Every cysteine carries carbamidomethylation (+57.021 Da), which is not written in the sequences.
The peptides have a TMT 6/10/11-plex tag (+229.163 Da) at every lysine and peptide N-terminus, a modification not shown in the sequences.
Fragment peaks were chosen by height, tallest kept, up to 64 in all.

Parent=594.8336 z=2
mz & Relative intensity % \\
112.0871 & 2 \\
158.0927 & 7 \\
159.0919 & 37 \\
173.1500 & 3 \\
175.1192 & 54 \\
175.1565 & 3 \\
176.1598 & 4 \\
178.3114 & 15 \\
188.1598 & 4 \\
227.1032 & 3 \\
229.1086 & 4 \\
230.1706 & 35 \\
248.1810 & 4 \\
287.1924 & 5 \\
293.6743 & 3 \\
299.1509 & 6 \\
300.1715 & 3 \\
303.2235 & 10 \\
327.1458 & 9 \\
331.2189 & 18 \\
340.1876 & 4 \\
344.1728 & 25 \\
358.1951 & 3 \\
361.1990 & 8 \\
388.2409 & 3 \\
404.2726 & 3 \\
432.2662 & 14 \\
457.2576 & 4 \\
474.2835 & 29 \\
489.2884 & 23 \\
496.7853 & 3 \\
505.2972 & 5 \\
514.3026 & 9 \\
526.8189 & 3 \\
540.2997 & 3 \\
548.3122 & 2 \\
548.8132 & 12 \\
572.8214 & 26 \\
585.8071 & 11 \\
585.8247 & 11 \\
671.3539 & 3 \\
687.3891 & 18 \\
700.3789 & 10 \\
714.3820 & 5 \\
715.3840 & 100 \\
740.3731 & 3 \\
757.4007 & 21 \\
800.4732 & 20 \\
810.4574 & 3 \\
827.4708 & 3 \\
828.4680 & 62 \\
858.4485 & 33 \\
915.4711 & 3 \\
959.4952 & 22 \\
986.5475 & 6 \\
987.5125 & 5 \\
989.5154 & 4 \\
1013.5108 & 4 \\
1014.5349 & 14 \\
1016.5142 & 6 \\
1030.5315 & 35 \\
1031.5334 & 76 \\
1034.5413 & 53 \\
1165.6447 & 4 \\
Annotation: immonium R-NH3 = 112.0871 | y1-NH3 = 158.0927 | immonium W = 159.0919 | y1 = 175.1192 | int PE = 227.1032 | tag ion = 230.1706 | int IW = 300.1715 | a1 = 303.2235 | b1 = 331.2189 | int PEI = 340.1876 | y2-NH3 = 344.1728 | y2 = 361.1990 | a2 = 404.2726 | b2 = 432.2662 | y3-NH3 = 457.2576 | y3 = 474.2835 | b3 = 489.2884 | precursor-H2O^2+ = 585.8247 | a5 = 687.3891 | y5 = 700.3789 | b5 = 715.3840 | y6-NH3 = 740.3731 | y6 = 757.4007 | a6 = 800.4732 | b6-H2O = 810.4574 | b6 = 828.4680 | y7 = 858.4485
Leading candidate: TTGPEIWR, confident
Precursor error: +2.1 ppm | Intensity explained: 59% | Backbone bonds with an ion: 6 of 7 | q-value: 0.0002 | Measured neutral mass: 1187.653 Da

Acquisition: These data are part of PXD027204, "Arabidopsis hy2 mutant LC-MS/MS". The sample under study is from Arabidopsis thaliana. Experimental condition: strain: Col-4; material: seedlings; genotype: wild type; medium: half-strength Murashige and Skoog, 1% sucrose, agar; fraction: 5. The proteins had been digested by trypsin. Run on Orbitrap Fusion Lumos, fragmented with HCD.